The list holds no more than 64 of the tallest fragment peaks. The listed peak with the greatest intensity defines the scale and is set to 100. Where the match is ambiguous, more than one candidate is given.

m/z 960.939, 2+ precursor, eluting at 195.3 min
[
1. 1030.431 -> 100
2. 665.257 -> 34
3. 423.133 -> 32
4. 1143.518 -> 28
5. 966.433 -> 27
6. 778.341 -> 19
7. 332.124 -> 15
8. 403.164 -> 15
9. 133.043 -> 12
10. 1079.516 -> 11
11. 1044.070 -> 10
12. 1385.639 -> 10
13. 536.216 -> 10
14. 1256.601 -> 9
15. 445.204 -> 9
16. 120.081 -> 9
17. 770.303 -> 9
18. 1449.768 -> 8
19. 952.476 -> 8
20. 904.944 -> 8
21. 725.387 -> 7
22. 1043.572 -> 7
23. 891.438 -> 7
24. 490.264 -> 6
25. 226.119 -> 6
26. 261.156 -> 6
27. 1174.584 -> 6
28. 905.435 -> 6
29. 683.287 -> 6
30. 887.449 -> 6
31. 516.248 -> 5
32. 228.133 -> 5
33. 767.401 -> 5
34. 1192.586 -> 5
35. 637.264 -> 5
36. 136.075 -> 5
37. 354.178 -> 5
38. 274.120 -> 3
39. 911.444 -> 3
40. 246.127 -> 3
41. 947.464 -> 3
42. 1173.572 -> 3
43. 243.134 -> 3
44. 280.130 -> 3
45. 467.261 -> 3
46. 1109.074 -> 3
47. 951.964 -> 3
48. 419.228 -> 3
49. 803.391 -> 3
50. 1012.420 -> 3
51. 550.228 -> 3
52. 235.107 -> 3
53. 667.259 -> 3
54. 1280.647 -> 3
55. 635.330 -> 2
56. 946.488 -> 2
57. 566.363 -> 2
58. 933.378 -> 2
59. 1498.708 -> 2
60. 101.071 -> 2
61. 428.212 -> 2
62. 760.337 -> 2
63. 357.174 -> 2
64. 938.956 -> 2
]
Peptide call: DFC[+57.0215]LEILPYSGSMM[+15.9949]GGK (45%); DFC[+57.0215]LEILPYSGSM[+15.9949]MGGK (40%)
Protein match: Sushi domain-containing protein 2 (SUSD2, Q9UGT4)
Position in protein: 60-76
Taxon: Homo sapiens
Measured neutral mass: 1919.863 Da
Labelled peaks, taking the likeliest candidate: 261.156: y3 | 683.287: y7 | 933.378: y9 | 1030.431: y10 | 1143.518: y11 | 1256.601: y12 | 1385.639: y13 | 1498.708: y14 | 423.133: b3 | 536.216: b4 | 665.257: b5 | 778.341: b6 | 891.438: b7 | 966.433: y10-CH4SO | 1012.420: y10-H2O | 1079.516: y11-CH4SO | 760.337: b6-H2O | 235.107: a2 | 637.264: a5 | 243.134: internal LE | 246.127: internal C[+57.0215]L-CO | 274.120: internal C[+57.0215]L | 403.164: internal C[+57.0215]LE | 516.248: internal C[+57.0215]LEI | 550.228: internal FC[+57.0215]LE | 120.081: F immonium | 133.043: C(cam) immonium | 136.075: Y immonium

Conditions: Material from Homo sapiens was analysed. Sample details: material: breast tumour tissue (FFPE) spiked with super-SILAC mix. The peptides come from proteins digested with trypsin. Fragmentation | HCD.